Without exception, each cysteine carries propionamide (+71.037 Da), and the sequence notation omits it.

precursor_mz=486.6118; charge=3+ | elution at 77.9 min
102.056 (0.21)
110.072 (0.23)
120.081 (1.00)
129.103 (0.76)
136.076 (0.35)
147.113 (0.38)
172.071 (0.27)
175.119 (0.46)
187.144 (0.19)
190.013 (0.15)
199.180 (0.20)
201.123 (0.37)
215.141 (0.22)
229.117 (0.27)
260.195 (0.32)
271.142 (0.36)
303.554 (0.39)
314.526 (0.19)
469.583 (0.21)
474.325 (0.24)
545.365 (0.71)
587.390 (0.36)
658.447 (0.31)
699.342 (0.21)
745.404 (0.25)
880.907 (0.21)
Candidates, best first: {"NGVLDEATIATILK": "99%"}
Mods: none; Precursor mass error: -0.1 ppm
Ion assignments: Imm-E (102.06); y1-H2O+ (129.10); y1+ (147.11); b2+ (172.07); y3++ (187.14); y2+ (260.20); b3+ (271.14); y4+ (474.33); y5+ (545.37); y6+ (658.45); b7+ (699.34)

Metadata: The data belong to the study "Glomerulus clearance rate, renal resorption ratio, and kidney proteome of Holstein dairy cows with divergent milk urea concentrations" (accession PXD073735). The sample material stems from Bos taurus. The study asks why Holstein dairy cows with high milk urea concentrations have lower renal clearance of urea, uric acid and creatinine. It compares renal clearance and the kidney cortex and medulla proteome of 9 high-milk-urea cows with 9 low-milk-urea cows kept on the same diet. Conditions of this sample: strain: German Holstein; material: kidney cortex and medulla; medium: total mixed ration, 15% crude protein. Cleaved with trypsin. Note that the instrument was Q Exactive HF.